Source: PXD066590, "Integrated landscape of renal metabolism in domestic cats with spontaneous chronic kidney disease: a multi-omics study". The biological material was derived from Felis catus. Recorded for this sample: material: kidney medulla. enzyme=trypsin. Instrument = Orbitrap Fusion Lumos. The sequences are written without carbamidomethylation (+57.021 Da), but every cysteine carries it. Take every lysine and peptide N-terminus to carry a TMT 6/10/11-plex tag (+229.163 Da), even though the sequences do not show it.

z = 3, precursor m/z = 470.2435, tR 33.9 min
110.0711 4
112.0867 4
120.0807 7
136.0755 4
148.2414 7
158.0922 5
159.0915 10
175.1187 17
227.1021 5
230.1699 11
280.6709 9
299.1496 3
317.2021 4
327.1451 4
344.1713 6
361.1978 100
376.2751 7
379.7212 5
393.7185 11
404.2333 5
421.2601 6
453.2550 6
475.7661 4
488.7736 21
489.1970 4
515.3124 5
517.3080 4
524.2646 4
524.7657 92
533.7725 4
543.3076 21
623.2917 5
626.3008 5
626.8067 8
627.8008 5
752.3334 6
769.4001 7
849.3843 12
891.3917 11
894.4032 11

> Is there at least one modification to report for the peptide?
No reportable modification.

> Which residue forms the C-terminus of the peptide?
Arginine, symbol R.

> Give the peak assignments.
175.12 → y1 +R
361.20 → y2 +W
623.29 → y4 +FD
752.33 → y5 +E
849.38 → y6 +P
317.20 → b1 +S
404.23 → b2 +S
280.67 → b3++ +R
393.72 → b5++ +PE
524.77 → b7++ +FD
158.09 → y1-NH3
344.17 → y2-NH3
543.31 → b3-NH3
769.40 → b5-NH3
227.10 → int PE
489.20 → int PEFD
112.09 → imm. R-NH3
120.08 → imm. F
159.09 → imm. W
230.17 → cleaved tag

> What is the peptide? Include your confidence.
SSRPEFDWR 0.99

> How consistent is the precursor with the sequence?
Expected m/z 470.2439; deviation -0.8 ppm.

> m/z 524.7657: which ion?
m/z 524.7657 corresponds to b7++, i.e. the first 7 residues (SSRPEFD), charge 2+.